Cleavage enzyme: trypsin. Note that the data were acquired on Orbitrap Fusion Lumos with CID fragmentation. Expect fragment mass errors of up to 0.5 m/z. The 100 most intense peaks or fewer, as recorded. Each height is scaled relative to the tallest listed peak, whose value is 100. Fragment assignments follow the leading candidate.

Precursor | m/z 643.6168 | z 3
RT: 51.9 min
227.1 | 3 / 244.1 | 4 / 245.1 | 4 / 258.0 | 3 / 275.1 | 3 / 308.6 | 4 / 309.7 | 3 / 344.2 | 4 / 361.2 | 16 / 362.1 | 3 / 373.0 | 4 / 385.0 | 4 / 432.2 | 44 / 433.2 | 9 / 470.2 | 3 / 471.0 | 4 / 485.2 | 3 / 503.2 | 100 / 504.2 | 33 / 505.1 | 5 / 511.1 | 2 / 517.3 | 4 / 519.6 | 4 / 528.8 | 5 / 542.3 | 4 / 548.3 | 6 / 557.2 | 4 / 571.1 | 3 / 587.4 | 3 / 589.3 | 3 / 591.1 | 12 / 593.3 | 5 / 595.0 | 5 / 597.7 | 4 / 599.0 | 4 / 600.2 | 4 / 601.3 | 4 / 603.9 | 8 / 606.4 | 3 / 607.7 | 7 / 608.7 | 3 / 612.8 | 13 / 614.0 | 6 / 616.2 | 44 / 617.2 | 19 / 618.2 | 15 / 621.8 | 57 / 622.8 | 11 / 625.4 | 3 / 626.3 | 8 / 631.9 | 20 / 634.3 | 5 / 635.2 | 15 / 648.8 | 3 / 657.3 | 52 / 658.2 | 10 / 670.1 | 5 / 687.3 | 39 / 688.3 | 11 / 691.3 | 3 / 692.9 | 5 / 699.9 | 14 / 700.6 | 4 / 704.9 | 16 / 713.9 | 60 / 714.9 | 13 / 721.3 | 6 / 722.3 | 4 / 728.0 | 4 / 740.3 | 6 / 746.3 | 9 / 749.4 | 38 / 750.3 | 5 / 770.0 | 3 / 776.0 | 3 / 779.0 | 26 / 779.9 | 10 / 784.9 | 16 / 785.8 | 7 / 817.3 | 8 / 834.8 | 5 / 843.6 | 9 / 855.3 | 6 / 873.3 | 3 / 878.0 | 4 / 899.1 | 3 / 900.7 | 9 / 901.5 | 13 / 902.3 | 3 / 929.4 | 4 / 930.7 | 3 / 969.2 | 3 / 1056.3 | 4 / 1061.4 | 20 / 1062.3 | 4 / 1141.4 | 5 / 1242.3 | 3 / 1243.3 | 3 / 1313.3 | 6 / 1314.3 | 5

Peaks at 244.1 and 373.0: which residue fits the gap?
Observed difference: 128.9. Matching residue: glutamate (E). Residue mass: 129.0.

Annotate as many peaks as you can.
361.2 y2 +WR; 432.2 y3 +A; 503.2 y4 +A; 616.2 y5 +I; 687.3 y6 +A; 606.4 y12(2+); 721.3 y14(2+) +ET; 779.0 y15(2+) +D; 843.6 y16(2+) +E; 900.7 y17(2+) +D; 929.4 y18(2+) +G; 244.1 b3 +AGD; 373.0 b4 +E; 855.3 b8; 1056.3 b11 +GGS; 1242.3 b13 +GE; 621.8 b13(2+); 1313.3 b14 +A; 713.9 b15(2+) +I; 749.4 b16(2+) +A; 784.9 b17(2+) +A; 878.0 b18(2+) +W; 612.8 b13-H2O(2+); 704.9 b15-H2O(2+); 362.1 y2 isotope; 433.2 y3 isotope; 504.2 y4 isotope; 688.3 y6 isotope; 1243.3 b13 isotope; 1314.3 b14 isotope

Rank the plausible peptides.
{"AGDEDETHGGSGEAIAAWR": "very strong"}

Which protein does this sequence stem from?
Uncharacterized protein (A0A220K8J2), residues 46 to 64.

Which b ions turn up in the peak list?
b3, b4, b8, b11, b13, b14, b15, b16, b17 and b18.

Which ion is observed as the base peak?
The ion y4 gives the peak at m/z 503.2; it corresponds to the last 4 residues (AAWR), charge 1+.